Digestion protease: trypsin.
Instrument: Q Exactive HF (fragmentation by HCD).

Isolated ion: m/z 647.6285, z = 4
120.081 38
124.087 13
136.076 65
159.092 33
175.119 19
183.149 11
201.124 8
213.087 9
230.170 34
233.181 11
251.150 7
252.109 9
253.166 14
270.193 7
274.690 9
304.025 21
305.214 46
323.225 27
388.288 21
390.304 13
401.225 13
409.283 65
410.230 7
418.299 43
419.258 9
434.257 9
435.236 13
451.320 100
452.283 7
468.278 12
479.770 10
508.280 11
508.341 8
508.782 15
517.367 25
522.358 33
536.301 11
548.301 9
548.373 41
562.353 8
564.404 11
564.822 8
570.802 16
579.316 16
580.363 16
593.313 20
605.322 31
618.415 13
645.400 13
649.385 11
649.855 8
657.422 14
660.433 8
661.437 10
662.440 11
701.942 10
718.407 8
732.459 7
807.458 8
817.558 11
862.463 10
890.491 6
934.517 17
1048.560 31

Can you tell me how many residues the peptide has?
Peptide length = 18 residues.

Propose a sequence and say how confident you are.
[TMTpro]-IVTGGSDNHLILMDLRPK[TMTpro] (near certain, 99%)

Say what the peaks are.
451.32 [y1]; 409.28 [y4^2]; 305.21 [whole tag]; 418.30 [b1]; 548.37 [y2]; 1048.56 [b8]; 517.37 [b2]; 593.31 [b9^2]; 934.52 [b7]; 657.42 [b4-H2O]; 645.40 [y8^2]; 390.30 [a1]; 618.42 [b3]; 817.56 [y4]; 701.94 [y9^2]; 274.69 [y2^2]; 649.86 [b10^2]; 732.46 [b5]